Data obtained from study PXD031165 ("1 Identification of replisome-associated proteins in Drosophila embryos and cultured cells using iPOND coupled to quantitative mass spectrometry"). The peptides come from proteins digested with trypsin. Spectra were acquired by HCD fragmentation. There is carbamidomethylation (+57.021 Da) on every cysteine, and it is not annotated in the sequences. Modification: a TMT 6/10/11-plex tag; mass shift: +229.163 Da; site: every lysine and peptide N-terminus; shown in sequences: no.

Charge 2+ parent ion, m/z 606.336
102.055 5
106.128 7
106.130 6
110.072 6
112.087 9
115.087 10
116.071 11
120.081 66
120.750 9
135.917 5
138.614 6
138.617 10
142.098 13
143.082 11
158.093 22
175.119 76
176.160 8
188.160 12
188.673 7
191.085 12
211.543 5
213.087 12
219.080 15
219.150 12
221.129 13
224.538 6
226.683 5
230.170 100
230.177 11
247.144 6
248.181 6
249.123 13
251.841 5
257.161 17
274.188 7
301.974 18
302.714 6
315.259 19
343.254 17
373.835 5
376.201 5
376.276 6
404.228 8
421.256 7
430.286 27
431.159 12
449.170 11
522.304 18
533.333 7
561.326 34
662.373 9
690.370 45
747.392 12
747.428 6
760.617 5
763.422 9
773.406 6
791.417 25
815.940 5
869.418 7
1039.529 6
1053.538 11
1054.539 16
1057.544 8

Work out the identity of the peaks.
m/z 175.119: y1 +R
m/z 274.188: y2 +V
m/z 421.256: y3 +F
m/z 522.304: y4 +T
m/z 869.418: y7 +SME
m/z 343.254: b1 +I
m/z 430.286: b2 +S
m/z 561.326: b3 +M
m/z 690.370: b4 +E
m/z 791.417: b5 +T
m/z 158.093: y1-NH3
m/z 257.161: y2-NH3
m/z 404.228: y3-NH3
m/z 773.406: b5-H2O
m/z 315.259: a1
m/z 533.333: a3
m/z 662.373: a4
m/z 763.422: a5
m/z 191.085: SM-CO internal
m/z 219.080: SM internal
m/z 219.150: FV-CO internal
m/z 221.129: TF-CO internal
m/z 247.144: FV internal
m/z 249.123: TF internal
m/z 449.170: SMET internal
m/z 102.055: imm E
m/z 112.087: imm R-NH3
m/z 120.081: imm F
m/z 230.170: intact tag

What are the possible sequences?
ISMETFVR
P(correct): 0.99
Alternatives: none